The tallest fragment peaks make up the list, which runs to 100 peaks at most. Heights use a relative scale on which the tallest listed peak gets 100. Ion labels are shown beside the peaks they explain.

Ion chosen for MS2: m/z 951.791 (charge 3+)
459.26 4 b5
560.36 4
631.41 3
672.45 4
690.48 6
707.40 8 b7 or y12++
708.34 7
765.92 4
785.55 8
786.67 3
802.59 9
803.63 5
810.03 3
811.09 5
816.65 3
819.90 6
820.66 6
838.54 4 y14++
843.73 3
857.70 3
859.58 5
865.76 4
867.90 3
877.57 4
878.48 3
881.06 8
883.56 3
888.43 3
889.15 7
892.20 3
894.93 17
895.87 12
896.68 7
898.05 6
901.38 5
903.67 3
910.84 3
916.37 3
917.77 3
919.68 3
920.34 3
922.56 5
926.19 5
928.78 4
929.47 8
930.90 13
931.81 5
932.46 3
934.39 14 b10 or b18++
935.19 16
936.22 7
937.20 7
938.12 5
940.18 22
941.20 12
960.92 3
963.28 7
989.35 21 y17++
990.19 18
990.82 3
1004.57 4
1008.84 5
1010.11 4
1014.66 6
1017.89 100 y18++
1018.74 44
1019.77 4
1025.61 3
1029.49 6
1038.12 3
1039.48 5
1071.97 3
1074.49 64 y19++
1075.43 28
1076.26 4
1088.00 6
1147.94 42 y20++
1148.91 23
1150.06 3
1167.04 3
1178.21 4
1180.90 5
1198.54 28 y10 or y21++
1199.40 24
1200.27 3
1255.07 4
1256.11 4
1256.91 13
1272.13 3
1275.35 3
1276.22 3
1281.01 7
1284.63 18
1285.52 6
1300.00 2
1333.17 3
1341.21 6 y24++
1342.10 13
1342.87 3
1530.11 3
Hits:
  ATNGDTFLGGEDFDNTLVEHLLAEFK 99%
Modified residues: none
Chemical formula: C127H189N31O44
Theoretical neutral mass: 2852.3505 Da
Share of listed intensity explained: 32%
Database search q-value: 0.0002
Order not fixed by the main ion series: A1-T2, N3-D5, G10-D12, F13-K26

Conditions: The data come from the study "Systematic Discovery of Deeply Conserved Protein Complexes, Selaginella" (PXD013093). This sample is of Selaginella moellendorffii origin. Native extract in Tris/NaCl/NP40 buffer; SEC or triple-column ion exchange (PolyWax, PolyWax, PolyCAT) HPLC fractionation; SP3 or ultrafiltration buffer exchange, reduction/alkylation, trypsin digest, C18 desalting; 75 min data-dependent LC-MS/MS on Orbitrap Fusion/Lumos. Digest: trypsin. Recorded on Orbitrap Fusion Lumos. MS2 resolution: low (0.5 m/z tolerance).